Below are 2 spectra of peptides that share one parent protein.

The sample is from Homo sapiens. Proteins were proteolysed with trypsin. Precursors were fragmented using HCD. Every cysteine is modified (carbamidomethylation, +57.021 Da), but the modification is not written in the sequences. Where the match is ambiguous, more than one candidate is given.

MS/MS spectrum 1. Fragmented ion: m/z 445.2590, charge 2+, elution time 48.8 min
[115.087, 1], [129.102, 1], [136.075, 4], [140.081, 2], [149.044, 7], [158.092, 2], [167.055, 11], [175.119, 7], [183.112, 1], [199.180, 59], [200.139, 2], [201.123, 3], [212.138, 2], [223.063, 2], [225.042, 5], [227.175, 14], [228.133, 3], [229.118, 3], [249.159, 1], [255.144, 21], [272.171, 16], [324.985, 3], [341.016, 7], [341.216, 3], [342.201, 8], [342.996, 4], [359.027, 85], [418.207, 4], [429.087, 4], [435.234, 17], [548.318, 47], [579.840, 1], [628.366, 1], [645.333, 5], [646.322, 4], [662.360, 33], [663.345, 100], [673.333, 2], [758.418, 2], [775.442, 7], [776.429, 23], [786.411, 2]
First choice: LLN(deam)LYPR, 99%
Peaks accounted for: 663.345 -> y5, 199.180 -> a2, 548.318 -> y4, 776.429 -> y6, 255.144 -> y2-NH3, 435.234 -> y3, 272.171 -> y2, 227.175 -> b2, 342.201 -> b3, 175.119 -> y1, 418.207 -> y3-NH3, 136.075 -> imm Y, 646.322 -> y5-NH3, 201.123 -> LN(deam)-CO internal, 229.118 -> LN(deam) internal, 158.092 -> y1-NH3

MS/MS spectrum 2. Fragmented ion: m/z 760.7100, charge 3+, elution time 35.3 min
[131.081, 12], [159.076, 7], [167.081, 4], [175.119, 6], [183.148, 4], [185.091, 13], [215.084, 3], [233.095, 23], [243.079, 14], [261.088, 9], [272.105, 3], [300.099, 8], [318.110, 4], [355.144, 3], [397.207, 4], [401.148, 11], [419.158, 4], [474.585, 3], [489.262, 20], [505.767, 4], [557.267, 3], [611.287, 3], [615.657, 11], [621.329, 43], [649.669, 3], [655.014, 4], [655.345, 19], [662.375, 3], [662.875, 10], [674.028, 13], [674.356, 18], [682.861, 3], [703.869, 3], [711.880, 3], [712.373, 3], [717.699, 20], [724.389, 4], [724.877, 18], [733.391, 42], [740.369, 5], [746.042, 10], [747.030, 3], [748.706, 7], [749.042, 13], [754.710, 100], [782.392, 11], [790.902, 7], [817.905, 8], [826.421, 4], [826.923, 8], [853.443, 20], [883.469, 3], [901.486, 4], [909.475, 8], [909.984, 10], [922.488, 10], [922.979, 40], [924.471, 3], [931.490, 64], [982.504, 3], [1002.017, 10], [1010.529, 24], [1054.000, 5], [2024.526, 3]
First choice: EMGTPLADTPTRPVTRHGGMR, 90%
Peaks accounted for: 754.710 -> precursor-H2O+++, 931.490 -> y17++, 733.391 -> y13++, 922.979 -> y17-NH3++, 1010.529 -> y9, 233.095 -> a2, 717.699 -> y20+++, 853.443 -> b16-H2O++, 674.356 -> y12-NH3++, 243.079 -> b2-H2O, 131.081 -> GT-CO internal, 782.392 -> y14-NH3++, 401.148 -> b4-H2O, 922.488 -> y17-H2O++, 1002.017 -> y19-NH3++, 261.088 -> b2, 817.905 -> y15-NH3++, 826.923 -> y15++ M+1, 300.099 -> b3-H2O, 159.076 -> GT internal, 790.902 -> y14++, 175.119 -> y1, 505.767 -> y9++, 397.207 -> PLAD internal, 826.421 -> y15++, 724.389 -> y13-H2O++, 419.158 -> b4, 655.014 -> y18+++, 318.110 -> b3, 682.861 -> y12++, 611.287 -> b6-H2O

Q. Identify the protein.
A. Dihydropyrimidinase-related protein 5 (DPYSL5, Q9BPU6).

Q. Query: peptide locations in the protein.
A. LLNLYPR (384-390), EMGTPLADTPTRPVTRHGGMR (506-526).

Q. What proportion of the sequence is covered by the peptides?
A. Sequence coverage: 28/564 residues, 5%.